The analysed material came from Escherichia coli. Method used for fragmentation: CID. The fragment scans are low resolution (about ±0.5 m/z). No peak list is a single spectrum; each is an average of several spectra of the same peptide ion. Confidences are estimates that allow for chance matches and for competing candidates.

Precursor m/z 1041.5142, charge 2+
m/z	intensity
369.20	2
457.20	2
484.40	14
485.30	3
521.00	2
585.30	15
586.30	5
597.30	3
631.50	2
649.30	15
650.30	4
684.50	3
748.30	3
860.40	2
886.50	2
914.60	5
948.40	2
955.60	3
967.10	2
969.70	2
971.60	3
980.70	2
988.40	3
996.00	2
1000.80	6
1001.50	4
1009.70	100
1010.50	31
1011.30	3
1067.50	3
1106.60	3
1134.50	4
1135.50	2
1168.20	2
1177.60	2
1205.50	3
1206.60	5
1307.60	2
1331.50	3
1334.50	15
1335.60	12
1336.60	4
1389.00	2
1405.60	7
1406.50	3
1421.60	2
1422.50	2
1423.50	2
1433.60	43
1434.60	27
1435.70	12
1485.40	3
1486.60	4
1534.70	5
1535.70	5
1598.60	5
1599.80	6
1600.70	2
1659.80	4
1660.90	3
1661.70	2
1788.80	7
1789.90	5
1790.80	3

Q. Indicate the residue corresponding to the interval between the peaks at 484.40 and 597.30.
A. Spacing 112.90 -> leucine or isoleucine (L/I), residue mass 113.08.

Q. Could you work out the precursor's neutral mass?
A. That works out to 2081.014 Da: (m/z − 1.00728) × 2.

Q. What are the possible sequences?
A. RLVDLPGYGYAEVPEEM(+15.99)K, probability 99%

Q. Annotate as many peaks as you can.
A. 1433.60 b13; 1434.60 b13 M+1; 1334.50 b12; 649.30 y5; 484.40 b4; 1335.60 b12 M+1; 1788.80 b16; 1405.60 a13; 1598.60 y14; 914.60 b8; 1789.90 b16 M+1; 650.30 y5 M+1; 1134.50 b10; 1659.80 b15; 597.30 b5; 485.30 b4 M+1; 1205.50 b11; 748.30 y6; 1106.60 a10; 1660.90 b15 M+1; 971.60 b9; 1331.50 y11; 1135.50 b10 M+1; 860.40 y7-NH3; 369.20 b3; 948.40 y8; 886.50 a8

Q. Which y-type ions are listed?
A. y5, y6, y8, y11 and y14.

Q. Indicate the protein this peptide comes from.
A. Probable GTP-binding protein EngB (engB, P0A6P7), residues 75 to 92.

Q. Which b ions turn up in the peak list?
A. b3, b4, b5, b8, b9, b10, b11, b12, b13, b15 and b16.